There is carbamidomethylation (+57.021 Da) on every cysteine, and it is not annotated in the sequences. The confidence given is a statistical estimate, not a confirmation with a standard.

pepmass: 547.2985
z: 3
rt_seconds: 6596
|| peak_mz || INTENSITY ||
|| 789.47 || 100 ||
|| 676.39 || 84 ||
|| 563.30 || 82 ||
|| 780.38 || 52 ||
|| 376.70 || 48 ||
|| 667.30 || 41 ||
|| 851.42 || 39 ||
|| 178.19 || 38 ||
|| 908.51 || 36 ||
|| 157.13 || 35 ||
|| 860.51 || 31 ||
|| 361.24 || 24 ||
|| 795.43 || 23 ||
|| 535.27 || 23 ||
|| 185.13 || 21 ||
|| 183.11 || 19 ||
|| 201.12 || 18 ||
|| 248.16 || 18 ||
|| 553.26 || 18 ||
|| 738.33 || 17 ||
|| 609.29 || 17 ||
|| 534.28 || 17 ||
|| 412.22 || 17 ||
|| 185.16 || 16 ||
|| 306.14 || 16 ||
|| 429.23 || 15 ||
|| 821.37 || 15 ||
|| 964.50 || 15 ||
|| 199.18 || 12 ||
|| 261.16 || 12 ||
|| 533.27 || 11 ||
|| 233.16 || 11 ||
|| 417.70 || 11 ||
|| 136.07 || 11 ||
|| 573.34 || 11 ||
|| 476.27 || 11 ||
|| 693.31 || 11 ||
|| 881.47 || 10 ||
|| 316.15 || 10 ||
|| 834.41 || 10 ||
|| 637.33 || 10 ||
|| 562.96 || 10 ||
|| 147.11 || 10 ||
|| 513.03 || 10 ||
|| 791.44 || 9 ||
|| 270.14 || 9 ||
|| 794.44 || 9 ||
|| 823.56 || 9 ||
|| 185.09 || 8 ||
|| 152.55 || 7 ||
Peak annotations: {"y(1) +K": 147.11, "y(2) +T": 248.16, "y(3) +L": 361.24, "y(4) +D": 476.27, "y(5) +S": 563.30, "y(6) +L": 676.39, "y(7) +L": 789.47, "y(8) +A": 860.51, "b(6)": 553.26, "b(7) +N": 667.30, "b(8) +I": 780.38, "b(9) +A": 851.42, "b(10) +L": 964.50, "b(9)-NH3 2+": 417.70, "int. IA-CO": 157.13, "int. LS-H2O": 183.11, "int. IA": 185.13, "int. LS": 201.12, "int. LSD": 316.15, "int. LLSD": 429.23}
Rank 1: GGLGHMNIALLSDLTK [99%]
PTMs: none; Elemental formula: C71H122N20O22S; Monoisotopic mass: 1638.8763 Da; Error: -1.6 ppm; Intensity explained: 59%; Backbone bonds with an ion: 10 of 15; Protein: Thioredoxin-dependent peroxide reductase, mitochondrial (PRDX3, P30048); Position in protein: 151-166; Taxon: Homo sapiens

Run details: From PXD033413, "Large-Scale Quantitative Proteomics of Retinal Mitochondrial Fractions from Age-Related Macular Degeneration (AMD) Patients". The sample is from Homo sapiens. Conditions of this sample: material: retinal pigment epithelium, organelle-enriched fraction; clinical group: early AMD (Minnesota Grading System stage 2). Cleaved with trypsin. MS used: Orbitrap Fusion Lumos.